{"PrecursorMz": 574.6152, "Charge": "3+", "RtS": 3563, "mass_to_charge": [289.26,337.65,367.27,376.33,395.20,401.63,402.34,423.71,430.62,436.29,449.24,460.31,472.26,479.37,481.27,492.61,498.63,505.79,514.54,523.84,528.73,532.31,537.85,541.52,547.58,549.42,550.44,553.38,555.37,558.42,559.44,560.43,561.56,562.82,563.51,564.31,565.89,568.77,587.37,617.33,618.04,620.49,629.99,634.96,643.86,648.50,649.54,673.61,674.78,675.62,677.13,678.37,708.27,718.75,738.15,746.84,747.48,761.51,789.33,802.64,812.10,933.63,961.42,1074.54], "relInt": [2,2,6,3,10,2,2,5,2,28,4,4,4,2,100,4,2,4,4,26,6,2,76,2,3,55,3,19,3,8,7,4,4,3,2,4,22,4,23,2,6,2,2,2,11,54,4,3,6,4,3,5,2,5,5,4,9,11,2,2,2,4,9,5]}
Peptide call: [+229.1629]-HM[+15.9949]C[+57.0215]DGDIVIFNR
Conf.: confident
Lower-ranked matches: -
Elemental formula: C70[13C]4H117N20[15N]O22S2
Theoretical neutral mass: 1720.8228 Da
Precursor mass error: +0.6 ppm
Matched intensity: 66%
Bonds covered: 8 of 11
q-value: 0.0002
Neutral mass: 1720.824 Da
Fragment matches:
| m/z | ion |
|---|---|
| 481.27 | b6 2+ |
| 537.85 | b7 2+ |
| 549.42 | y4 |
| 648.50 | y5 |
| 436.29 | y3 |
| 587.37 | b8 2+ |
| 761.51 | y6 |
| 643.86 | b9 2+ |
| 395.20 | b4 2+ |
| 961.42 | b6 |
| 367.27 | b1 |
| 423.71 | b5 2+ |
| 1074.54 | b7 |
| 678.37 | y11 2+ |
| 933.63 | y8 |
| 649.54 | y5 isotope |
| 550.44 | y4 isotope |
| 532.31 | y4-NH3 |
| 289.26 | y2 |

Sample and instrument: Sampled organism(s): Homo sapiens. Conditions of this sample: run type: fraction series; strain: Jurkat; material: cells; health: T-cell acute lymphoblastic leukemia cell line; time: 4 hours; tmt channels: vehicle (DMSO) x3, ALV1 1 µM, ALV2 1 µM; fraction: 18. The protease used was trypsin. Note that the data were acquired on Orbitrap Fusion Lumos with CID fragmentation. Fragments were measured at unit resolution, so match them within 0.5 m/z.